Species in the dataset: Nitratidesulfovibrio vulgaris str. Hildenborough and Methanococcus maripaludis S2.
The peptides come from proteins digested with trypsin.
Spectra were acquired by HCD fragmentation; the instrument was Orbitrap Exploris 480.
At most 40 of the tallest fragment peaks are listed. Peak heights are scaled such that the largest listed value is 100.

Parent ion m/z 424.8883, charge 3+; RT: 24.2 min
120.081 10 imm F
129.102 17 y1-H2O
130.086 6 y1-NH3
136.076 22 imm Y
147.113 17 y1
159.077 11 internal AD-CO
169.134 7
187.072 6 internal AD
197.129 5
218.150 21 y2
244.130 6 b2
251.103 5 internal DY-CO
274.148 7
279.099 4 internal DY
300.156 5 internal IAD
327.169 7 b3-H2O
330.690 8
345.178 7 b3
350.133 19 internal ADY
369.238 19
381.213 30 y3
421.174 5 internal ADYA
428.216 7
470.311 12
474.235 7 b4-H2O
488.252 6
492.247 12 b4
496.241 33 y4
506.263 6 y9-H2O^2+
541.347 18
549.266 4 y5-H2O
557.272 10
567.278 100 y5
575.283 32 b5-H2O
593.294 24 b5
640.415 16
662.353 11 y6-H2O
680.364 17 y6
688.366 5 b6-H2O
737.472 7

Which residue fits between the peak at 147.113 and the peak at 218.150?
The spacing comes out at 71.037. That corresponds to alanine (A), residue mass 71.037.

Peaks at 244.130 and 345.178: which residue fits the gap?
The gap comes to 101.048. The residue that fits is threonine (T), residue mass 101.048.

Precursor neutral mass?
1271.643 Da. Working: subtract the proton mass 1.00728 from the m/z, then multiply by 3.

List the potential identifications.
DKTFTIADYAK
ID confidence: confident

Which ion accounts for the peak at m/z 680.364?
The ion y6 gives the peak at m/z 680.364; it corresponds to the last 6 residues (IADYAK), charge 1+.

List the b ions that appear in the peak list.
b2, b3, b4 and b5.

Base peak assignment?
At m/z 567.278 the ion is y5, which denotes the last 5 residues (ADYAK), charge 1+.

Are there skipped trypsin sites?
The chain stayed uncut after K2, which makes 1.